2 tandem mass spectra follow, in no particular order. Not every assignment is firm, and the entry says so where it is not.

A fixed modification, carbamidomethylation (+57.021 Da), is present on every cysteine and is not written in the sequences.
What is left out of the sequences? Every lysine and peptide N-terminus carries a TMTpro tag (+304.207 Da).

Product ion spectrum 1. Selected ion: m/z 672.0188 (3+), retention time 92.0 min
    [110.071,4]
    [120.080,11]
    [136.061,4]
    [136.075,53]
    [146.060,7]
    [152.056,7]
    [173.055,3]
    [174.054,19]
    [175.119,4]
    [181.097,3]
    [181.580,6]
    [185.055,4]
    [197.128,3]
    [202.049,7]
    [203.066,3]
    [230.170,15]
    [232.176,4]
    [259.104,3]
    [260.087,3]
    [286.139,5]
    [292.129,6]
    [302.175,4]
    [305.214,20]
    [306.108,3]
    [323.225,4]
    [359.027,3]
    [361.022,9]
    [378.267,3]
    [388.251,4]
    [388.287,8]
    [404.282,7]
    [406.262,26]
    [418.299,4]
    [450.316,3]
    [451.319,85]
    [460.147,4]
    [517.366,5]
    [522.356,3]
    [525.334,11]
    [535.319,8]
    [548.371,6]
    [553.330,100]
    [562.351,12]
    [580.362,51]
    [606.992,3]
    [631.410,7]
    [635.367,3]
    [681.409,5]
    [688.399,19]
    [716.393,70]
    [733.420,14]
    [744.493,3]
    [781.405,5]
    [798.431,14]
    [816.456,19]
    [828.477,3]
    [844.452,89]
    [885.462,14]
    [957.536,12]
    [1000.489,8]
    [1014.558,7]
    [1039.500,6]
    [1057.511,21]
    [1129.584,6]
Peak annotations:
  451.319 y(1)
  580.362 y(2)
  798.431 y(3)
  885.462 y(4)
  1000.489 y(5)
  1057.511 y(6)
  406.262 b(1)
  553.330 b(2)
  716.393 b(3)
  844.452 b(4)
  957.536 b(5)
  1014.558 b(6)
  1129.584 b(7)
  562.351 y(2)-H2O
  781.405 y(3)-NH3
  1039.500 y(6)-H2O
  535.319 b(2)-H2O
  378.267 a(1)
  525.334 a(2)
  688.399 a(3)
  816.456 a(4)
  173.055 internal-GD
  185.055 internal-DS-H2O
  203.066 internal-DS
  260.087 internal-GDS
  286.139 internal-IGD
  292.129 internal-YQ
  306.108 internal-SW(diox)
  120.080 imm(F)
  136.075 imm(Y)
  305.214 whole tag
Leading candidate: TFYQIGDSW(diox)EK
Certainty: 90%
Runners-up: nothing close
Bonds covered: 10 of 10
Order not fixed by the main ion series: none

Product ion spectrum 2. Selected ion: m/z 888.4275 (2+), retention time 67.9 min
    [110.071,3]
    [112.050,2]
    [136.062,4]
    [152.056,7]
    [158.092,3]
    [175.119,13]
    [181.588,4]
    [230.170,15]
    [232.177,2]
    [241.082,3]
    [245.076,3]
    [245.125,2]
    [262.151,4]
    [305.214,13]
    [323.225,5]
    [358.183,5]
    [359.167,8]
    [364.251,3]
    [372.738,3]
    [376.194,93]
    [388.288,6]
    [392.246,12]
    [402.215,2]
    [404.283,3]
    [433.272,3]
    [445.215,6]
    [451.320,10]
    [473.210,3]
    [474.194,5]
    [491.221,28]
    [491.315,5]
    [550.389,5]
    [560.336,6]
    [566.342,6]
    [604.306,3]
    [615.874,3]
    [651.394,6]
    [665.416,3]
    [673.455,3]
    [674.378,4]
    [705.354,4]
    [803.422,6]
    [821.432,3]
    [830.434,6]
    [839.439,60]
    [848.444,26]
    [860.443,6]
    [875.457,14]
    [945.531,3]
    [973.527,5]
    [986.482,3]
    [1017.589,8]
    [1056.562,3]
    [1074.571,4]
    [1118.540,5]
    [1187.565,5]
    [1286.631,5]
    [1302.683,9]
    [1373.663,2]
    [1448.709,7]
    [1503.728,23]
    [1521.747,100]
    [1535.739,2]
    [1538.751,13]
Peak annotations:
  175.119 y(1)
  262.151 y(2)
  376.194 y(3)
  491.221 y(4)
  604.306 y(5)
  392.246 b(1)
  491.315 b(2)
  821.432 b(5)
  158.092 y(1)-NH3
  245.125 y(2)-NH3
  358.183 y(3)-H2O
  359.167 y(3)-NH3
  473.210 y(4)-H2O
  474.194 y(4)-NH3
  986.482 y(9)-H3PO4
  1187.565 y(11)-H3PO4
  1286.631 y(12)-H3PO4
  560.336 b(3)-H2O
  674.378 b(4)-H2O
  803.422 b(5)-H2O
  860.443 b(6)-H2O
  973.527 b(7)-H2O
  1074.571 b(8)-H3PO4
  1302.683 b(10)-H3PO4
  364.251 a(1)
  839.439 p-H3PO4++
  305.214 whole tag
Leading candidate: SVSNEGLT(ph)LN(deam)NSR
Certainty: 80%
Runners-up: nothing close

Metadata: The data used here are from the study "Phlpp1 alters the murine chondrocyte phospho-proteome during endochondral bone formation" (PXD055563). Source organism: Mus musculus. Conditions of this sample: material: chondrocytes; extract: phosphopeptide enriched (Fe-NTA); fraction: 09. The enzyme used for digestion was trypsin. Spectrometer: Orbitrap Fusion Lumos.